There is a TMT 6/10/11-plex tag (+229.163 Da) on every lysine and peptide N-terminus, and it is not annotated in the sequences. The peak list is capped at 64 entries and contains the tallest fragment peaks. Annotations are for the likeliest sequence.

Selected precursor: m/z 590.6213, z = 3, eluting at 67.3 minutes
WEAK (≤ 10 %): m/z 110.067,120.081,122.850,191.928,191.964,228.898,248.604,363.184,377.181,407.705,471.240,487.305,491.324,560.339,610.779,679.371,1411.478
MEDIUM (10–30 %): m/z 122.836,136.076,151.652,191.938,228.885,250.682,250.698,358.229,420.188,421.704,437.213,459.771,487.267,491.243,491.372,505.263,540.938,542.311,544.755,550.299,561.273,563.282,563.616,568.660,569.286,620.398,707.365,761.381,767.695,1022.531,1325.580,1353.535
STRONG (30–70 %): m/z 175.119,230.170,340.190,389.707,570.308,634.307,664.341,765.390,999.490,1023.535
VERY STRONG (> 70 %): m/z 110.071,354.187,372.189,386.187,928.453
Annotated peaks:
175.12  y1 +R
437.21  y3 +FD
550.30  y4 +I
664.34  y5 +N
765.39  y6 +T
928.45  y7 +Y
999.49  y8 +A
358.23  b1 +Q
505.26  b2 +M(+15.99)
634.31  b3 +E
386.19  b4++ +H
421.70  b5++ +A
610.78  b8++ +YTN
420.19  y3-NH3
491.24  y8-H2O++
570.31  b3-CH4SO
707.37  b4-CH4SO
377.18  b4-H2O++
544.76  b7-H2O++
569.29  prec-CH4SO+++
110.07  imm. H
120.08  imm. F
136.08  imm. Y
230.17  intact tag
Top candidate: QM(+15.99)EHAYTNIFDR 99%
Modified residues: oxidation on M2
Elemental formula: C74[13C]4H117N20[15N]O24S
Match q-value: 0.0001
Protein: Proline--tRNA ligase (proS, A0A853J1Y7)
Location: 176-187
Protein's organism: Lacticaseibacillus rhamnosus
Measured neutral mass: 1768.842 Da
Order not fixed by the main ion series: F10-D11

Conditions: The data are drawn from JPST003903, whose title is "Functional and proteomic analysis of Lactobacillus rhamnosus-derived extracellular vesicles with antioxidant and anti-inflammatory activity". Sample from Lacticaseibacillus rhamnosus. Conditions of this sample: strain: BS-Pro-8 (KCTC 15876BP); material: bacterial vesicles (extracellular vesicles and cell-derived vesicles, pooled); method: TMT 6-plex, nano-LC C18, Orbitrap Exploris 480; tmt channels: extracellular vesicles and cell-derived vesicles. Digested with trypsin. Precursor fragmentation: HCD.